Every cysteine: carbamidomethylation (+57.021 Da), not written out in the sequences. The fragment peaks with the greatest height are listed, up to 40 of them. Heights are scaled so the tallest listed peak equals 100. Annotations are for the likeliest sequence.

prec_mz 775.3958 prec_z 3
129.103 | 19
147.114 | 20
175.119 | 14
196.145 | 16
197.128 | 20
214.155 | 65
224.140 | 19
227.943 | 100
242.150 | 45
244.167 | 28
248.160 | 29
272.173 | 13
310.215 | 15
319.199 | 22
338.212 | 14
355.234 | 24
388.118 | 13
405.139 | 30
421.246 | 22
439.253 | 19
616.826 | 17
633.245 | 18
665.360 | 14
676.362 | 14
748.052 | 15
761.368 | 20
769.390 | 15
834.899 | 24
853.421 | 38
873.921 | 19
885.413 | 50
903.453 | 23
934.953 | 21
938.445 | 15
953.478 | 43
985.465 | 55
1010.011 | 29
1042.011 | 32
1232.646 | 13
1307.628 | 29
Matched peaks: y1+ +K 147.11 | y2+ +T 248.16 | y3+ +A 319.20 | y6+ +DEL 676.36 | y11+ 1232.65 | y11++ 616.83 | y14++ +SSD 761.37 | y15++ +M[+15.9949] 834.90 | y16++ +T 885.41 | y17++ +V 934.95 | y18++ +T 985.47 | y19++ +I 1042.01 | b2+ +QL 242.15 | b3+ +I 355.23 | y1-H2O+ 129.10 | y18-CH4SO++ 953.48 | y19-CH4SO++ 1010.01 | b2-H2O+ 224.14 | b3-NH3+ 338.21 | b4-NH3+ 439.25 | b16-NH3++ 873.92 | b17-NH3++ 938.45 | a2+ 214.16 | p-H2O+++ 769.39
First choice: QLITVTM[+15.9949]SSDSRVVDDELATK [99%]
Chemical formula: C96H166N26O38S
Calculated monoisotopic mass: 2323.1577 Da
Backbone bonds with an ion: 11 of 20
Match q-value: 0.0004

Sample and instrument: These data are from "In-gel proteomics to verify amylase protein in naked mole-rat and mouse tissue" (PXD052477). The study covers Mus musculus and Heterocephalus glaber. Sample details: extract: in-gel tryptic digest. The proteins were cleaved with trypsin. Fragment spectra were generated by HCD and measured on Orbitrap Exploris 480.